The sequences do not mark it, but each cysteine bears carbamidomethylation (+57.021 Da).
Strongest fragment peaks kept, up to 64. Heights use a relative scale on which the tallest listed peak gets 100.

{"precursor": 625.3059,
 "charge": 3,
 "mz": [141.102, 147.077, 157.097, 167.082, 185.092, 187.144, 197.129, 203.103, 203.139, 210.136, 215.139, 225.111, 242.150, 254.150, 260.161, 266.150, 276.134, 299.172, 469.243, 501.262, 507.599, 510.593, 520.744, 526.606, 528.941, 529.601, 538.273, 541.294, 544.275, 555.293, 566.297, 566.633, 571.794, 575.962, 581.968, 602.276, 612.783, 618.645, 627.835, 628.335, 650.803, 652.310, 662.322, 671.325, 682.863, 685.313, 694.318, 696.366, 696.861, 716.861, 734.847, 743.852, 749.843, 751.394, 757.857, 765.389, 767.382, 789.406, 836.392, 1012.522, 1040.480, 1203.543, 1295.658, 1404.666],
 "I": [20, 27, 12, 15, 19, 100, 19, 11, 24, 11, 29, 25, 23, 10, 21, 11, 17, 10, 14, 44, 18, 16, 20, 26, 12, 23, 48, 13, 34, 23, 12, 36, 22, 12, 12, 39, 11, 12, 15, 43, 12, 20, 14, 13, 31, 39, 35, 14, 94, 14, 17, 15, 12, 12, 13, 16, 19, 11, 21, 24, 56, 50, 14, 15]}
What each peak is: 203.14 y2 +LA, 1040.48 b8, 520.74 b8++, 1203.54 b9 +Y, 602.28 b9++, 650.80 b10++ +P, 694.32 b11++ +S, 743.85 b12++ +V, 836.39 b14++ +GQ, 685.31 b11-H2O++, 734.85 b12-H2O++, 299.17 internal GQL, 469.24 internal PSVGQ
Candidate: YKRSNEFDYPSVGQLA, probability 90%
Mods: none
Elemental formula: C84H124N22O27
Calculated mass: 1872.9006 Da
Explained intensity: 24%
Bonds covered: 6 of 15
Protein's organism: Mus musculus

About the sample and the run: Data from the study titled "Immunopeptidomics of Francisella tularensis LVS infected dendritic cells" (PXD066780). Measurement was carried out with no protease digestion. Acquisition instrument: Q Exactive.